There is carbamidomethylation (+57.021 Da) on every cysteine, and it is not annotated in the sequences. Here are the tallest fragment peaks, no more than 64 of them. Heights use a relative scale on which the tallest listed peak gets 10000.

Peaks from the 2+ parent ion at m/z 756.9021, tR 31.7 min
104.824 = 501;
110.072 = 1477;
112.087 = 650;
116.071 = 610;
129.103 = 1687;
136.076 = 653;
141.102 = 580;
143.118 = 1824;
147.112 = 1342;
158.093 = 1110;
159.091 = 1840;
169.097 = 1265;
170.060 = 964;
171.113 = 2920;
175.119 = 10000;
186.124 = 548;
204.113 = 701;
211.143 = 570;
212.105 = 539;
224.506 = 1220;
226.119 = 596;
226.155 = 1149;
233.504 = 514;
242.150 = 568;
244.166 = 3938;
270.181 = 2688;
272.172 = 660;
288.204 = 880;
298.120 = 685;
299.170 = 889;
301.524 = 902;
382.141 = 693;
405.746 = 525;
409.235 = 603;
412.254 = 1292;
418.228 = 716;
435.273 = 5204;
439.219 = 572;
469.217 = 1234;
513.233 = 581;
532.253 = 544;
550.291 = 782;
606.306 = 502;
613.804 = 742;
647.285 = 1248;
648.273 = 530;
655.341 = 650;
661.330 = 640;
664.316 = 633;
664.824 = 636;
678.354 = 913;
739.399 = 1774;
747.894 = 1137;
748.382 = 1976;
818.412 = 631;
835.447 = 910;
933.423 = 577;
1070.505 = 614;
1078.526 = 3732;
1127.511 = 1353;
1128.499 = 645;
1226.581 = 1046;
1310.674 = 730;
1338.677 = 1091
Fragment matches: [(175.119, "y1"), (288.204, "y2"), (435.273, "y3"), (550.291, "y4"), (835.447, "y6"), (418.228, "y6++"), (171.113, "b2"), (270.181, "b3"), (678.354, "b7"), (1078.526, "b10"), (1338.677, "b12"), (158.093, "y1-NH3"), (661.330, "y5-H2O"), (818.412, "y6-NH3"), (1070.505, "y8-NH3"), (1127.511, "y9-NH3"), (1226.581, "y10-NH3"), (613.804, "y10-NH3++"), (143.118, "a2"), (747.894, "p-H2O++"), (748.382, "p-NH3++"), (110.072, "imm(H)"), (112.087, "imm(R-NH3)")]
Leading candidate: AVVVGHDREDFLR (99%)
Molecular formula: C66H105N21O20
Calculated mass: 1511.7845 Da
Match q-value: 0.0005
Measured neutral mass: 1511.790 Da
Order not shown by the fragments: A1-V2, V4-D7, R8-E9

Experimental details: Sample origin: Streptomyces peucetius subsp. caesius. Protease for the digest: trypsin. MS instrument: Q Exactive HF | fragmentation: HCD.